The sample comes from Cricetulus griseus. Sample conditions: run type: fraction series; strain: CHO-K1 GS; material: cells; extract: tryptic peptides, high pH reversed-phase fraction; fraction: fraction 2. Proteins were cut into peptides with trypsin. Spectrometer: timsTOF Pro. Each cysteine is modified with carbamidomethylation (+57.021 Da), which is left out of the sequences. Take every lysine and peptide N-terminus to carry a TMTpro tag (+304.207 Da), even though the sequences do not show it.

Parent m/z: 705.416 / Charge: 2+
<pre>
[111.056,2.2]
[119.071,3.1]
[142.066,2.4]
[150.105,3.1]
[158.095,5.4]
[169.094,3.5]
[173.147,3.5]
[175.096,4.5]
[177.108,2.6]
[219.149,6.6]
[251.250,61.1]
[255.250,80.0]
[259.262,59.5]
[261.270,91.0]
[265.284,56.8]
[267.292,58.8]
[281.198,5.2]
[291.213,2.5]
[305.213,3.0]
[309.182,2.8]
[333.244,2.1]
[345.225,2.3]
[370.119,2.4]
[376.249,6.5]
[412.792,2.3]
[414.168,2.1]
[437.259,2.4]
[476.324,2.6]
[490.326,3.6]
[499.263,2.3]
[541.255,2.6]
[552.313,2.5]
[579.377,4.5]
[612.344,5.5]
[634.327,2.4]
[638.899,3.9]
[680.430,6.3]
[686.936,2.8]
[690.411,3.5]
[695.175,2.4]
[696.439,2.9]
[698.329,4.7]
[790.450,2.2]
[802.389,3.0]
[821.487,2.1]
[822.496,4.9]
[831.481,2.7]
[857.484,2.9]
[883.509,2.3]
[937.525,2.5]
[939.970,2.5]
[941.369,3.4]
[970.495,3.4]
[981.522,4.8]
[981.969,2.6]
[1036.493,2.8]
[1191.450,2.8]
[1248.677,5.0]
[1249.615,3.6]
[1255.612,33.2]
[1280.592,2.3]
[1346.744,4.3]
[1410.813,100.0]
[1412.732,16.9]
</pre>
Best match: APEQTAGK (confidence 0.45)
Measured neutral mass: 1408.817 Da
Interpreted peaks:
<pre>
[111.056,2.2] (n/a)
[119.071,3.1] (n/a)
[142.066,2.4] (n/a)
[150.105,3.1] (n/a)
[158.095,5.4] (n/a)
[169.094,3.5] (n/a)
[173.147,3.5] (n/a)
[175.096,4.5] (n/a)
[177.108,2.6] (n/a)
[219.149,6.6] (n/a)
[251.250,61.1] (n/a)
[255.250,80.0] (n/a)
[259.262,59.5] (n/a)
[261.270,91.0] (n/a)
[265.284,56.8] (n/a)
[267.292,58.8] (n/a)
[281.198,5.2] (n/a)
[291.213,2.5] (n/a)
[305.213,3.0] (tag ion)
[309.182,2.8] (n/a)
[333.244,2.1] (n/a)
[345.225,2.3] (n/a)
[370.119,2.4] (n/a)
[376.249,6.5] (b1)
[412.792,2.3] (n/a)
[414.168,2.1] (n/a)
[437.259,2.4] (n/a)
[476.324,2.6] (n/a)
[490.326,3.6] (n/a)
[499.263,2.3] (n/a)
[541.255,2.6] (n/a)
[552.313,2.5] (n/a)
[579.377,4.5] (y3)
[612.344,5.5] (n/a)
[634.327,2.4] (n/a)
[638.899,3.9] (n/a)
[680.430,6.3] (y4)
[686.936,2.8] (n/a)
[690.411,3.5] (n/a)
[695.175,2.4] (n/a)
[696.439,2.9] (n/a)
[698.329,4.7] (n/a)
[790.450,2.2] (n/a)
[802.389,3.0] (n/a)
[821.487,2.1] (n/a)
[822.496,4.9] (n/a)
[831.481,2.7] (n/a)
[857.484,2.9] (n/a)
[883.509,2.3] (n/a)
[937.525,2.5] (y6)
[939.970,2.5] (n/a)
[941.369,3.4] (n/a)
[970.495,3.4] (n/a)
[981.522,4.8] (n/a)
[981.969,2.6] (n/a)
[1036.493,2.8] (n/a)
[1191.450,2.8] (n/a)
[1248.677,5.0] (n/a)
[1249.615,3.6] (n/a)
[1255.612,33.2] (n/a)
[1280.592,2.3] (n/a)
[1346.744,4.3] (n/a)
[1410.813,100.0] (n/a)
[1412.732,16.9] (n/a)
</pre>